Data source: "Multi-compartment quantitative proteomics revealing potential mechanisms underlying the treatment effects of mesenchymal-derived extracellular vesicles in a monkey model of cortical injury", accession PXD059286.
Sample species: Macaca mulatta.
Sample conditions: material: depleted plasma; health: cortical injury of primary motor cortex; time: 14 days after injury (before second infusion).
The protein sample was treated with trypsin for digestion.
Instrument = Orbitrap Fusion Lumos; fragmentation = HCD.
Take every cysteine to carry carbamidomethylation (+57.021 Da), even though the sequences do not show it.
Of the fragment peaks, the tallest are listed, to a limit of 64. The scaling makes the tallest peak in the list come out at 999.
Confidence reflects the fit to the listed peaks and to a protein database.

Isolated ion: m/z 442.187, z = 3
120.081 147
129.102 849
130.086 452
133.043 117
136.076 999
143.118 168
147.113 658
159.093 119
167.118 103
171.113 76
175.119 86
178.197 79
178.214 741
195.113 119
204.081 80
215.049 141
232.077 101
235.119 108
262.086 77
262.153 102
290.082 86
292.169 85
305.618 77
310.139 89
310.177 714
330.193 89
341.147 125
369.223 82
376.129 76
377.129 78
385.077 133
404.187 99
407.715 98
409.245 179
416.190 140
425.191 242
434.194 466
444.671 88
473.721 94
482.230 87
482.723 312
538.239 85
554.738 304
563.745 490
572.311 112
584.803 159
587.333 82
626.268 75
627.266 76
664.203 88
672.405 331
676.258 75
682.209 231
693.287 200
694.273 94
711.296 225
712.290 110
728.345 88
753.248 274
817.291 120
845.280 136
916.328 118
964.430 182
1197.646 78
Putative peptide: ACEPGVDYVYK plus an aluminium ion in place of three protons (+23.958 Da), site not determined
Reliability: 90%
Competing matches: none
Measured neutral mass: 1323.539 Da
Assigned peaks:
immonium Y	136.08
y(1)-H2O	129.10
y(2)	310.18
y(1)	147.11
y(7)²⁺	434.19
y(1)-NH3	130.09
y(8)²⁺	482.72
b(7)	753.25
y(7)-H2O²⁺	425.19
y(5)	711.30
y(5)-H2O	693.29
y(8)	964.43
y(3)	409.25
immonium C(cam)	133.04
y(4)	572.31
b(2)	232.08
y(8)-H2O²⁺	473.72
y(5)-NH3	694.27
internal CE	290.08
y(2)-H2O	292.17
y(9)-H2O²⁺	538.24
a(2)	204.08
internal CE-CO	262.09
y(10)²⁺	627.27